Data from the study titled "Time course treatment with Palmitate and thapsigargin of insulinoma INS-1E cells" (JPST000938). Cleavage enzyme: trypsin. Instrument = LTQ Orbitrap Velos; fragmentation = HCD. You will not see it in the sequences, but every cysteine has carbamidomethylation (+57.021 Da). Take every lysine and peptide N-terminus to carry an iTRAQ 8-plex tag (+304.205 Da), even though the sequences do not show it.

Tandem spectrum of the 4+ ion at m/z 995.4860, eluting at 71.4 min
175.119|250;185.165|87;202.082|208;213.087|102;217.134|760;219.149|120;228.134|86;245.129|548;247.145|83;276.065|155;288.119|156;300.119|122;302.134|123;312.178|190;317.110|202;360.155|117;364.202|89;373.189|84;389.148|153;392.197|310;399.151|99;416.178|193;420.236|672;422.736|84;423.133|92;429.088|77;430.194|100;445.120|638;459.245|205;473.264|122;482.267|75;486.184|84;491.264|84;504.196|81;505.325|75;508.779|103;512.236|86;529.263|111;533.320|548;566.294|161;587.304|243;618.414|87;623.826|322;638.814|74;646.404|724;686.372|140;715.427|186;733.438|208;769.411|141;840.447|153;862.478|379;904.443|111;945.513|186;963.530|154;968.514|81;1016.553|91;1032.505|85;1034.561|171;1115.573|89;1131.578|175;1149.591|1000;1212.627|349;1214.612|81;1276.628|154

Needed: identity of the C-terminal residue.
R (arginine).

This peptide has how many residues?
A total of 31 residues.

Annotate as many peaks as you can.
175.119 (y1), 312.178 (y2), 459.245 (y3), 587.304 (y4), 686.372 (y5), 904.443 (y7), 1032.505 (y8), 1276.628 (y10), 638.814 (y10(2+)), 420.236 (b1), 533.320 (b2), 646.404 (b3), 733.438 (b4), 862.478 (b5), 963.530 (b6), 1034.561 (b7), 1149.591 (b8), 769.411 (y6-64), 840.447 (y7-64), 968.514 (y8-64), 1115.573 (y9-64), 1212.627 (y10-64), 715.427 (b4-18), 945.513 (b6-18), 1016.553 (b7-18), 1131.578 (b8-18), 505.325 (a2), 618.414 (a3), 202.082 (internal NS), 213.087 (internal DP), 217.134 (internal PF-28), 219.149 (internal FV-28), 228.134 (internal LN), 245.129 (internal PF), 247.145 (internal FV), 276.065 (internal CD), 288.119 (internal TAD), 302.134 (internal ETA), 317.110 (internal NSD), 360.155 (internal DPF), 373.189 (internal VIC), 389.148 (internal ICD), 392.197 (internal PFF), 416.178 (internal NSDV), 423.133 (internal CDF), 430.194 (internal LNSD), 491.264 (internal PFFV)

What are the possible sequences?
DLLSETADPFFVLNSDVICDFPFQAM[Oxidation]VQFHR
Certainty: secure

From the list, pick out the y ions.
y1, y2, y3, y4, y5, y7, y8 and y10.

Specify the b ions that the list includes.
b1, b2, b3, b4, b5, b6, b7 and b8.

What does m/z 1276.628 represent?
The identity of the m/z 1276.628 peak is y10: the last 10 residues (PFQAMVQFHR), charge 1+.

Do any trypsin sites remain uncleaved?
Count: 0.